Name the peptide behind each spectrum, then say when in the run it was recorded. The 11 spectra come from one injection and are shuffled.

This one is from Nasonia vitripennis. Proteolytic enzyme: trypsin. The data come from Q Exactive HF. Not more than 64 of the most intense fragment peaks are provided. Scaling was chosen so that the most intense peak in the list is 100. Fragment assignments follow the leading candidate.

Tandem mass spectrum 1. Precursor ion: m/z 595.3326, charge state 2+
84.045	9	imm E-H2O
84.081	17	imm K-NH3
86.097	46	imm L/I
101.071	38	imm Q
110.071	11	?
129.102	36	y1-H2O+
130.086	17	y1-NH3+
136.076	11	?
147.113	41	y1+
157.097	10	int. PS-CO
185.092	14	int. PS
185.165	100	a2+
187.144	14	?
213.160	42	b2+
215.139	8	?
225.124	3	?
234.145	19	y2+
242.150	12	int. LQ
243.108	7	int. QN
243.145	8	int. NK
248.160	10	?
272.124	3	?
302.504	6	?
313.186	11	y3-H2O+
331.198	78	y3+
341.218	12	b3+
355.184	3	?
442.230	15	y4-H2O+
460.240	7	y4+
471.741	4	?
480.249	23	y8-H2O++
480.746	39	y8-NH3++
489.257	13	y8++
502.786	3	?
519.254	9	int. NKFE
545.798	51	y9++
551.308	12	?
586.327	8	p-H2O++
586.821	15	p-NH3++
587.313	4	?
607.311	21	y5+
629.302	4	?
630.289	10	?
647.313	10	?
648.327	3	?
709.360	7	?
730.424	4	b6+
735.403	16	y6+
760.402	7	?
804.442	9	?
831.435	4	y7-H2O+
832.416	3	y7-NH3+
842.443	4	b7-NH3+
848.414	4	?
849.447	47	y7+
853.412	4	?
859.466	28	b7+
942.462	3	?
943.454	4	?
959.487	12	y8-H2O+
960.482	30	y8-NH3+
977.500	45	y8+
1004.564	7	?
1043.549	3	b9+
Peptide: VLQNKFEPSK (confidence 99%)
Elution time: 22.2 minutes

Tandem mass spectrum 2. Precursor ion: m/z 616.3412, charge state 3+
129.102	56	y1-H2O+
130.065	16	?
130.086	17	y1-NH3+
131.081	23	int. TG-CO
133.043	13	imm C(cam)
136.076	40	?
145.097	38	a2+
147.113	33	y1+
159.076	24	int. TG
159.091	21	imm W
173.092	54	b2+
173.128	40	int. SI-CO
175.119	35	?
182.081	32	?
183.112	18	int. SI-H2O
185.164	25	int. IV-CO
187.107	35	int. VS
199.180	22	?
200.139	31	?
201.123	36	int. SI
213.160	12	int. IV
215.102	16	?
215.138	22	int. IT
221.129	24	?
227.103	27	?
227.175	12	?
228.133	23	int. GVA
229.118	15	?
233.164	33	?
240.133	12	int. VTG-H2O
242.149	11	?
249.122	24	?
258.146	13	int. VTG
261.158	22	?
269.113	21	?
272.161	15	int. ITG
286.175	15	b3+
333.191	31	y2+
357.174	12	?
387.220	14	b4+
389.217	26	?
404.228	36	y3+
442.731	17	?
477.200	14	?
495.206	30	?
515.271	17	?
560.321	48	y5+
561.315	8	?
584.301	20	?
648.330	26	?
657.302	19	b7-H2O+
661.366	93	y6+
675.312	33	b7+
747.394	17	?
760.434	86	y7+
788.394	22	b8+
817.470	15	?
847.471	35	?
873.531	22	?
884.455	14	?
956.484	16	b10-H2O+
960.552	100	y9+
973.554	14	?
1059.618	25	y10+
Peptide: TAITGAC(cam)IVSIVTGVAWK (confidence 99%)
Elution time: 87.0 minutes

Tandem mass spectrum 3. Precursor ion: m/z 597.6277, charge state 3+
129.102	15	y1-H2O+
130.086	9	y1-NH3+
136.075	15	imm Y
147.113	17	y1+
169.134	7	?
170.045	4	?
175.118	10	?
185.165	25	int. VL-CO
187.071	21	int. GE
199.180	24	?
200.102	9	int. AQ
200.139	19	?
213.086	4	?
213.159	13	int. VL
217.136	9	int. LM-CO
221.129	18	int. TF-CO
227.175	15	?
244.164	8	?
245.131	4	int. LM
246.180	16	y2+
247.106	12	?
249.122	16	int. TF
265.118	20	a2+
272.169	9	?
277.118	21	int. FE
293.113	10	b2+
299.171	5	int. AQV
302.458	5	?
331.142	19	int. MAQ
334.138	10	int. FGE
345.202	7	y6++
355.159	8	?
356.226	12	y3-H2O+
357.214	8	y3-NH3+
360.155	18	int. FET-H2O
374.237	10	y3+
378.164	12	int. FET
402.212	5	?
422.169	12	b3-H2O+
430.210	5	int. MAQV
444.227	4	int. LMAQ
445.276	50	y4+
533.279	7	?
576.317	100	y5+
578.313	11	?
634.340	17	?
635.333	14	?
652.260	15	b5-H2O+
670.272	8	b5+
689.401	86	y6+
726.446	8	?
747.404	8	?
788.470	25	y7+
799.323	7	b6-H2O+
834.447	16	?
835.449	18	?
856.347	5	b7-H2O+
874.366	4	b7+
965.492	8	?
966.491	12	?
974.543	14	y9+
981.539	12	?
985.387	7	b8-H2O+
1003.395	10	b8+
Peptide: EYFETFGEVLMAQVK (confidence 99%)
Elution time: 86.3 minutes

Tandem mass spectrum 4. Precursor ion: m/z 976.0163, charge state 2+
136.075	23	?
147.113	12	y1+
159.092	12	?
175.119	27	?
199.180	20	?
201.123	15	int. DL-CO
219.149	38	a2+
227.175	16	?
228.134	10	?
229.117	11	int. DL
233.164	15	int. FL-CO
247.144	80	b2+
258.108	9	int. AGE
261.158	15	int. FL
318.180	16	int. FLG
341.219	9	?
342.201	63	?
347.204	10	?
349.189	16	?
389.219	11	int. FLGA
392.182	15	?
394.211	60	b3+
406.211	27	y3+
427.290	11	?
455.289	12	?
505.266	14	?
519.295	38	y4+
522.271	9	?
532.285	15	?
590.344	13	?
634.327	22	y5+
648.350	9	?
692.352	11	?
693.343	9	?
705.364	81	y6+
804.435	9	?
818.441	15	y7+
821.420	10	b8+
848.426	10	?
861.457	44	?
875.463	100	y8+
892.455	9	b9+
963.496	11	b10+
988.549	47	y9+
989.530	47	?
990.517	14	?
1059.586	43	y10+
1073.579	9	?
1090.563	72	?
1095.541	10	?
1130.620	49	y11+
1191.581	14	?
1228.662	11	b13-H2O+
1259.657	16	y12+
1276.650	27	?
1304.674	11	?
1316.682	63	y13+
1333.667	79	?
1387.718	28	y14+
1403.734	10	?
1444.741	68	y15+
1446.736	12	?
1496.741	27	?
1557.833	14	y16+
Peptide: FVFLGAGEAAIGIADLC(cam)VK (confidence 90%)
Looks chimeric with: LLDLYGWTQGVGGMITAR (2+, m/z 976.01): y1+ 175.119, b2+ 227.175, b3+ 342.201, y3+ 347.204, y6+ 648.350, y8+ 804.435, y9+ 861.457, y11+ 1090.563, y12+ 1276.650, y13+ 1333.667
Elution time: 86.5 minutes

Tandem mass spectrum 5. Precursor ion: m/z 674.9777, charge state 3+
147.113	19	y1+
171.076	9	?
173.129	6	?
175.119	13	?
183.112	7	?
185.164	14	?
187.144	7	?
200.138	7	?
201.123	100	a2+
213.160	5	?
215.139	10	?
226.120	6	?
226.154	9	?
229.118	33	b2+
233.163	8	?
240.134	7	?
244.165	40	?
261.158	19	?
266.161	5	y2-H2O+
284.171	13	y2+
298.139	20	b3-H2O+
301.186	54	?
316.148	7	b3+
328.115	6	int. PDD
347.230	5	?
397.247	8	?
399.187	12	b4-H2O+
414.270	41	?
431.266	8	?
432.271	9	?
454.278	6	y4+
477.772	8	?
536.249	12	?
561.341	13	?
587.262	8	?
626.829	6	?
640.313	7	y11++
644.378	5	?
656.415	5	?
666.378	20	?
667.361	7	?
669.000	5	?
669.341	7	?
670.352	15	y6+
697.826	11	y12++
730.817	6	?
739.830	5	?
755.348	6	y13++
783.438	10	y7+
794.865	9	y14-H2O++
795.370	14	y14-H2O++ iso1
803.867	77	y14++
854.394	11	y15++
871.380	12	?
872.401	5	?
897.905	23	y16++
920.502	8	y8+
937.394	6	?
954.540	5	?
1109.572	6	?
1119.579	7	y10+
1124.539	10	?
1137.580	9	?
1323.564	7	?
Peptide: DLSTPDDC(cam)AQHISEGIHK (confidence 99%)
Elution time: 39.5 minutes

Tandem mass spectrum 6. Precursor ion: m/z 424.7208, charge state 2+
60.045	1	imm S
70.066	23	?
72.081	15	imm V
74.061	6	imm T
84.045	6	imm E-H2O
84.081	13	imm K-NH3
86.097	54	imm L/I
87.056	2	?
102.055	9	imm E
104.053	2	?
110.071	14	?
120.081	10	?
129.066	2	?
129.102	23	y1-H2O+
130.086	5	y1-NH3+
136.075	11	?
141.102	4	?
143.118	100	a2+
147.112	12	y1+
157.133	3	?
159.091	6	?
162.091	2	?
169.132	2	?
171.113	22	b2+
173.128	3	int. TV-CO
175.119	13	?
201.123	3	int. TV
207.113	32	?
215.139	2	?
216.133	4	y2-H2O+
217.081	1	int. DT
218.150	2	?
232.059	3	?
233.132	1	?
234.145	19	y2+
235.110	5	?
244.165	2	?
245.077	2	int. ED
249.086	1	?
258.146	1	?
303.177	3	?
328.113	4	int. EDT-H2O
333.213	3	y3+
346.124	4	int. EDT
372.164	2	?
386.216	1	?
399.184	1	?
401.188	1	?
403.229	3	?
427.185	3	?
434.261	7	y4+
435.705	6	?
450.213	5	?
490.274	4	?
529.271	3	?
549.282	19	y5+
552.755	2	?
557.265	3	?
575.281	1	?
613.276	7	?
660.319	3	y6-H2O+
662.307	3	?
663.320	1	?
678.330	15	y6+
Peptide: GLEDTVSK (confidence 99%)
Elution time: 22.6 minutes

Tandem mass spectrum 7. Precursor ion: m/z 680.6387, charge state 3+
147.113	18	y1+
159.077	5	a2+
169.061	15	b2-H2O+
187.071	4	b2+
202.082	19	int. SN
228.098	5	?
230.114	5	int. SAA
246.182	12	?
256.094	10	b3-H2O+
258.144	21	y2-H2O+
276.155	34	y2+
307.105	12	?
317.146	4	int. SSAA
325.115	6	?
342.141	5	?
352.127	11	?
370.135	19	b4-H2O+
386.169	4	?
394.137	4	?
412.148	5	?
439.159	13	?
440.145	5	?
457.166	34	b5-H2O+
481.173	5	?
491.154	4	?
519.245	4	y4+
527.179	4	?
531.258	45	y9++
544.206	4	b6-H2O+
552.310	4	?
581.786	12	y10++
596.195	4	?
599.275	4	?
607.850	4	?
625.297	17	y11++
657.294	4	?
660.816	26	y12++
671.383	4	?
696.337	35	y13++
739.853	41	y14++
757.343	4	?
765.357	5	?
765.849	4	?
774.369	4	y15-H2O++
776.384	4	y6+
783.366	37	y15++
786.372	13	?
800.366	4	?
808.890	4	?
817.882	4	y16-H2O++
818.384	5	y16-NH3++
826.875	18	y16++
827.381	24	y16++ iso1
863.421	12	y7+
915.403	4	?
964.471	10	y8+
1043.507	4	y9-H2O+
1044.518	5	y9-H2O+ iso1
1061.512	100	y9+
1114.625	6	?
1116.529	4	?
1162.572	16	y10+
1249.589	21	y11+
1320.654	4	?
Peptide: EGSNSSSAASTPTSEKQDEK (confidence 99%)
Elution time: 9.1 minutes

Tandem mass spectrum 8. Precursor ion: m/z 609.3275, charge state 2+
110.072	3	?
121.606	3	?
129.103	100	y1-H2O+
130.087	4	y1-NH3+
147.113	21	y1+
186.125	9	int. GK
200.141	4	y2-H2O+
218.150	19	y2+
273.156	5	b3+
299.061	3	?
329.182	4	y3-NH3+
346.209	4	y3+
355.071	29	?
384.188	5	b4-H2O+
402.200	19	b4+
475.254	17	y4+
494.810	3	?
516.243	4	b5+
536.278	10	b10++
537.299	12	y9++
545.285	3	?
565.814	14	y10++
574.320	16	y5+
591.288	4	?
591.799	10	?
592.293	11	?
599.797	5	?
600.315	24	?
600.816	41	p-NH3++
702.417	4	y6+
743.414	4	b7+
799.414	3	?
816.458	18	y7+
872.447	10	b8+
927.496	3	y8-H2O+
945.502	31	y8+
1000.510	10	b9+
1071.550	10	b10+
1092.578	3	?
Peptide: SGKENKVEQAK (confidence 99%)
Elution time: 3.6 minutes

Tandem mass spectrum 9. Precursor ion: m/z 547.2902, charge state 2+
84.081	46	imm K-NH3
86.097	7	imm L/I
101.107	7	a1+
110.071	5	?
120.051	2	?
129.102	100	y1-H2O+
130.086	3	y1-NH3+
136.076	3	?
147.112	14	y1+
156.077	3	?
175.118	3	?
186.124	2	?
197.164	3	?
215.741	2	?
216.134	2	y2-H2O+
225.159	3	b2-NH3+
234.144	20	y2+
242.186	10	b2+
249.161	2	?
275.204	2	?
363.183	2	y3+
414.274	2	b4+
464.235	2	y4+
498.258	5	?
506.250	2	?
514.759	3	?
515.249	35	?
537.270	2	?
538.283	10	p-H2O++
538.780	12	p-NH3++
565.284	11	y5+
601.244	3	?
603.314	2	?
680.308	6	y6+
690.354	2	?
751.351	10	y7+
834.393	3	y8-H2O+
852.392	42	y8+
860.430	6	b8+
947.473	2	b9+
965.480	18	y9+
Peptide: KLTADTTESK (confidence 99%)
Elution time: 9.3 minutes

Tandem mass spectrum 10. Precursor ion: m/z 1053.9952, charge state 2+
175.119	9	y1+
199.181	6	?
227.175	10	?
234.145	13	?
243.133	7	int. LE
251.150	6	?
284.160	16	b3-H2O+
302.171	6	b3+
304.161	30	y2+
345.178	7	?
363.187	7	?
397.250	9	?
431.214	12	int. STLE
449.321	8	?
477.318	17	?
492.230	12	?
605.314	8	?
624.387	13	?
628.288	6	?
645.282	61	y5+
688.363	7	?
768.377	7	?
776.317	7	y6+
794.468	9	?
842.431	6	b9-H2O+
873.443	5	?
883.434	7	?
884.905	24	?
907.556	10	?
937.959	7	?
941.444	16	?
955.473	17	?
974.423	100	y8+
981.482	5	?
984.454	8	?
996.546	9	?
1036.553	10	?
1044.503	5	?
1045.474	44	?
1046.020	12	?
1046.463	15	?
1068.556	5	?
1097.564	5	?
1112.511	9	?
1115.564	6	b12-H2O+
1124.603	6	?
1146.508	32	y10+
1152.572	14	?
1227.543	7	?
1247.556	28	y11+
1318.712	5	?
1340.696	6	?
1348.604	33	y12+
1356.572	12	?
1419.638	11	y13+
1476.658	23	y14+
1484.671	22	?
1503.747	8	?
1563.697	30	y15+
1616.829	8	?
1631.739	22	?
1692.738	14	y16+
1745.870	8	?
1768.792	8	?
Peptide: ISTLESGATTTAPTMPEDER (confidence 99%)
Looks chimeric with: IILHFKEDQSEYLEESK (2+, m/z 1054.53): b2+ 227.175, y2+ 234.145, y3+ 363.187, b4+ 477.318, y4+ 492.230, y5+ 605.314, b5+ 624.387, y6+ 768.377, y8+ 984.454, b8+ 996.546, y9+ 1112.511, b9+ 1124.603, y10+ 1227.543, y11+ 1356.572, y12+ 1484.671, b12+ 1503.747, b13+ 1616.829, y13+ 1631.739, b14+ 1745.870, y14+ 1768.792
Elution time: 49.8 minutes

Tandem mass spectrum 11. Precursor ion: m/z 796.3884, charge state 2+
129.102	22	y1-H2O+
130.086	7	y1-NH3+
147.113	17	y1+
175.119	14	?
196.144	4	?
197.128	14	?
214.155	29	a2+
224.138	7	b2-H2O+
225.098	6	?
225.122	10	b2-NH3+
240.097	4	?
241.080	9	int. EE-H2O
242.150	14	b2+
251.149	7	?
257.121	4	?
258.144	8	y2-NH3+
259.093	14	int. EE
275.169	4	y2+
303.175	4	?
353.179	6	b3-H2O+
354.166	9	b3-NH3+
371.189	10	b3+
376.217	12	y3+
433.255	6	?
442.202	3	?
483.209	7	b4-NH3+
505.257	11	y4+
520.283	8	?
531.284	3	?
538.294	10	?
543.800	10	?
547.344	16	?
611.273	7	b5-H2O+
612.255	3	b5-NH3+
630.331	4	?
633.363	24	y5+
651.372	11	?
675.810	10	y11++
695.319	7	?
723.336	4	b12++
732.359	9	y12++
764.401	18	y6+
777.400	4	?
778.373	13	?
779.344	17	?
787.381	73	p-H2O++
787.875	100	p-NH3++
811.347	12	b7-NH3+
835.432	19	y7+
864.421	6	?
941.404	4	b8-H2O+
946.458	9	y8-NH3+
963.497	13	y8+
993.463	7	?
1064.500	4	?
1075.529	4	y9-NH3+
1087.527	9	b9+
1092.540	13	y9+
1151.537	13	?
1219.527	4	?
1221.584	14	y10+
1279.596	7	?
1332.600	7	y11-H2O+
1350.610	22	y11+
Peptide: QLEEEQAMKETQK (confidence 99%)
Looks chimeric with: GQQQSAESM(ox)VEVQR (2+, m/z 796.87): y1+ 175.119, y2+ 303.175, b4+ 442.202, y7+ 864.421, y8+ 993.463, y9+ 1064.500, y10+ 1151.537, y11+ 1279.596
Elution time: 22.5 minutes